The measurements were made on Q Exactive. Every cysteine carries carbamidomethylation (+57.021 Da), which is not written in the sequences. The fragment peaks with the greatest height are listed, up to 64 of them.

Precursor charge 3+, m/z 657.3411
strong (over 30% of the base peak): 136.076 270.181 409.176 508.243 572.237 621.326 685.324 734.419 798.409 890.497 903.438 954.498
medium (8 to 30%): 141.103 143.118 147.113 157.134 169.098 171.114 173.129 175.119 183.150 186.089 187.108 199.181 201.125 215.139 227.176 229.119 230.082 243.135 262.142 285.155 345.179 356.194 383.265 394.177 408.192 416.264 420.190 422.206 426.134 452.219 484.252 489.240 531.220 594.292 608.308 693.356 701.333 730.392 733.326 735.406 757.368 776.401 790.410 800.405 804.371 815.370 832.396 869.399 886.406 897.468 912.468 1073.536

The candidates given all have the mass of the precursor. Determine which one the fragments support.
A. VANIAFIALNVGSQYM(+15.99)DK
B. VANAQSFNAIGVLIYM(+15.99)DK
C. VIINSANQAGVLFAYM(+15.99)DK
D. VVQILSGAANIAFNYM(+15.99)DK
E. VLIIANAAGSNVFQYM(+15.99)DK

Chosen: B (VANAQSFNAIGVLIYM(+15.99)DK). Matches among the b and y ions: 7 for A, 15 for B, 6 for C, 5 for D and 4 for E.

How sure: confident, 99%
Labelled peaks:
136.076 Imm-Y
143.118 a2
147.113 y1
171.114 b2
186.089 AN internal
199.181 LI-CO internal
227.176 LI internal
262.142 y2
270.181 IGV internal
285.155 b3
345.179 y3-CH4SO
356.194 b4
383.265 IGVL internal
409.176 y3
420.190 SFNA internal
426.134 YM(+15.99)D internal
484.252 b5
508.243 y4-CH4SO
572.237 y4
621.326 y5-CH4SO
685.324 y5
701.333 b7-NH3
734.419 y6-CH4SO
798.409 y6
815.370 b8-NH3
832.396 b8
886.406 b9-NH3
890.497 y8-CH4SO
897.468 y7
903.438 b9
954.498 y8
1073.536 b11